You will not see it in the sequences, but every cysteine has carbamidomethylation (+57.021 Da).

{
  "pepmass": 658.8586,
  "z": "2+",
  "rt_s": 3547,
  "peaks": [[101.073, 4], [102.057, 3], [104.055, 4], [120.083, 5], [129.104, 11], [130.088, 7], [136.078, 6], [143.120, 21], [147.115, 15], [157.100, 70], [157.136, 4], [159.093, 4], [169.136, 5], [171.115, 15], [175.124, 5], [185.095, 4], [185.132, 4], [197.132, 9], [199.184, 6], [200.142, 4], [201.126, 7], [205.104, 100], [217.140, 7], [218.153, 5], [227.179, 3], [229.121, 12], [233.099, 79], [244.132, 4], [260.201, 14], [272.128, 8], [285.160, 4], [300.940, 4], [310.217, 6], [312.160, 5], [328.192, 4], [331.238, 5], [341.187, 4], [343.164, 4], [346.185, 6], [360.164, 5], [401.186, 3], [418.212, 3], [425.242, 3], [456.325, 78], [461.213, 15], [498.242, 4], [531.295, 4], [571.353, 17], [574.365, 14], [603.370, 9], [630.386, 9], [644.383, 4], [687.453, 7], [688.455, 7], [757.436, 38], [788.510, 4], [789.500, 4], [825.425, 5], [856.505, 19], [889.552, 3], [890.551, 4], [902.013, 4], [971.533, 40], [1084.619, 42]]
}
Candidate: TMLDVWDPVIK
Chance of being right: 99%
Molecular formula: C61H97N13O17S | Mass error: +13.7 ppm | Cleavages seen: 8 of 10 | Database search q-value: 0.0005 | From protein: phosphoenolpyruvate--glycerone phosphotransferase (dhaL, A0A1D2KTQ8) | Residues: 126-136 | Protein's organism: Brochothrix thermosphacta | Observed mass: 1315.703 Da
Annotated peaks: 147.115 = y1 | 260.201 = y2 | 456.325 = y4 | 571.353 = y5 | 757.436 = y6 | 856.505 = y7 | 971.533 = y8 | 1084.619 = y9 | 233.099 = b2 | 346.185 = b3 | 461.213 = b4 | 129.104 = y1-H2O | 130.088 = y1-NH3 | 205.104 = a2 | 169.136 = int PV-CO | 197.132 = int PV | 201.126 = int LD-CO | 229.121 = int LD | 310.217 = int PVI | 312.160 = int DPV | 328.192 = int LDV | 360.164 = int MLD | 401.186 = int DVW | 498.242 = int VWDP | 104.055 = immonium M | 159.093 = immonium W

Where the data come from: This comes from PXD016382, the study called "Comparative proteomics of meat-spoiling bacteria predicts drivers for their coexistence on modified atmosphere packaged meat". The digesting enzyme was trypsin. Spectra were acquired by HCD fragmentation; the instrument was Q Exactive HF-X.